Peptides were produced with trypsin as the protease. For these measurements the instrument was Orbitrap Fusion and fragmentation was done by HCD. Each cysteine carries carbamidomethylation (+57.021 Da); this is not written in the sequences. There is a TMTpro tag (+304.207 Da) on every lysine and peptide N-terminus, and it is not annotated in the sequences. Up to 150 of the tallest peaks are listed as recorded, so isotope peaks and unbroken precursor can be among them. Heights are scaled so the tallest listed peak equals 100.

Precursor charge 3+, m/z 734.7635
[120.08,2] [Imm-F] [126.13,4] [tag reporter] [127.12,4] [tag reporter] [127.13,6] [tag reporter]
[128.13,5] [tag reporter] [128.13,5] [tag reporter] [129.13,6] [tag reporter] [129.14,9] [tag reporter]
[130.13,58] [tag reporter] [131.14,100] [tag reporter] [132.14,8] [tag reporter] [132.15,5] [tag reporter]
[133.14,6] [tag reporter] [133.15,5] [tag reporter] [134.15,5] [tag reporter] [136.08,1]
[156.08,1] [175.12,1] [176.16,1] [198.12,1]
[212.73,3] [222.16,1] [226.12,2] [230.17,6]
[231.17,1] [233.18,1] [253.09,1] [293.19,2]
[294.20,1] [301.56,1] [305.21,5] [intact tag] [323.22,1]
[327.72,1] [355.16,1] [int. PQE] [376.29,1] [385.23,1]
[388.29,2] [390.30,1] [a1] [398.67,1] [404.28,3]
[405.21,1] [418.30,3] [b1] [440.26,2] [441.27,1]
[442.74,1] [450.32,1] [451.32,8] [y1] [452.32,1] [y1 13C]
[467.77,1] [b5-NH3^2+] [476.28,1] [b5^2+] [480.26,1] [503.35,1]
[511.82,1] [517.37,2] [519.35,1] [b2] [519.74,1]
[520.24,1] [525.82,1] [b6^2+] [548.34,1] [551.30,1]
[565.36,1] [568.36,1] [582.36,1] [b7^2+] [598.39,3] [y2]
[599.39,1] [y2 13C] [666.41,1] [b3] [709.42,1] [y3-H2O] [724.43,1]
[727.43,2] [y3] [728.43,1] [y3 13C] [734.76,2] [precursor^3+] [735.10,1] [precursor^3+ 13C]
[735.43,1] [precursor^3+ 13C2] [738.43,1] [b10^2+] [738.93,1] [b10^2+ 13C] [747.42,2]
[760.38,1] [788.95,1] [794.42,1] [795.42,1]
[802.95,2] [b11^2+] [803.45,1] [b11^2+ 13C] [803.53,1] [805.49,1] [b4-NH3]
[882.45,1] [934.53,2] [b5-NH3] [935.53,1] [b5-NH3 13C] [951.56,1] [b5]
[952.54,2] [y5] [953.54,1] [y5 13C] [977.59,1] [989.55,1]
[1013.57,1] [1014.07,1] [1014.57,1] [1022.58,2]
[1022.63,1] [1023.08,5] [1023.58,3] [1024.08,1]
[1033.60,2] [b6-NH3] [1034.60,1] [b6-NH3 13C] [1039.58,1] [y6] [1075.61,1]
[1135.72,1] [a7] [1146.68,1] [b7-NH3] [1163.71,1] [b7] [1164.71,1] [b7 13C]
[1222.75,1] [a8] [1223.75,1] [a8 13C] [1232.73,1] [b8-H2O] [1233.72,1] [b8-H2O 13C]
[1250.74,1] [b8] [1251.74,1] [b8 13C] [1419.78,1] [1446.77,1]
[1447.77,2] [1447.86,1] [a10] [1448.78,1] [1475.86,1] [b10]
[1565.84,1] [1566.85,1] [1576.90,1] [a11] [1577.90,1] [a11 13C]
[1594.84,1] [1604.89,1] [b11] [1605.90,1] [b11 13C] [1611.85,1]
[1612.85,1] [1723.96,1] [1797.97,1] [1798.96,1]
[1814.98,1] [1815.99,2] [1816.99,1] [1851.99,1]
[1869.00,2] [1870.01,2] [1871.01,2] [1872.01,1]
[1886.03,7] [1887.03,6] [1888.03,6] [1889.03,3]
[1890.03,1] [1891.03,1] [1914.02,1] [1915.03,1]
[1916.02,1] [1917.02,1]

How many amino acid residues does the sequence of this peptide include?
The peptide is 13 residues long.

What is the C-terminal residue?
K, lysine.

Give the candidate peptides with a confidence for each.
LTFREVLSPQEFK
Match probability: 99%

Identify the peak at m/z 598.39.
Peak at m/z 598.39, assigned y2: the last 2 residues (FK), charge 1+.

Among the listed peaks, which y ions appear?
y1, y2, y3, y5 and y6.